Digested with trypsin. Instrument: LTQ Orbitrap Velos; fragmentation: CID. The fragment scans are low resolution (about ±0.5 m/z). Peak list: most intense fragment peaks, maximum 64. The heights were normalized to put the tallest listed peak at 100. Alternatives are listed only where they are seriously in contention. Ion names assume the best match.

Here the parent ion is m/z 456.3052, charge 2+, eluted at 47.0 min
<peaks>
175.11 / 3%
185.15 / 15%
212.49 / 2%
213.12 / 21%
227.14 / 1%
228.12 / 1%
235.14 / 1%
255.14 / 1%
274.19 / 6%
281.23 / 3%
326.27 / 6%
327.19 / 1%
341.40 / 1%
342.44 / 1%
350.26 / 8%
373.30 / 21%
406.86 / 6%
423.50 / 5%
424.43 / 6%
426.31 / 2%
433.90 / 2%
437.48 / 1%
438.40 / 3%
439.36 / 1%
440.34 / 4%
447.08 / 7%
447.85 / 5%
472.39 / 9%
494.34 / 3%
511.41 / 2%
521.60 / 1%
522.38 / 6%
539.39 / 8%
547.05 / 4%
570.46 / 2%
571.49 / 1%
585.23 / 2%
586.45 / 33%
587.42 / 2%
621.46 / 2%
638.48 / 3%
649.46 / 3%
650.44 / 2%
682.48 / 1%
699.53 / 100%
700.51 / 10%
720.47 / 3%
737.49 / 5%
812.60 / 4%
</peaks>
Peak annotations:
175.11  y1
185.15  a2
213.12  b2
274.19  y2
326.27  b3
350.26  y6^2
373.30  y3
406.86  y7^2
440.34  b4
472.39  y4
522.38  b5-NH3
539.39  b5
586.45  y5
587.42  y5 13C
621.46  b6-NH3
638.48  b6
699.53  y6
700.51  y6 13C
720.47  b7-NH3
737.49  b7
812.60  y7
Shortlist: {"VLLNVVVR": "near certain, 99%"}
Modifications: none
Theoretical neutral mass: 910.5964 Da
Error: -0.6 ppm
Explained intensity: 81%
Bonds covered: 7 of 7
Measured neutral mass: 910.596 Da
Order not shown by the fragments: none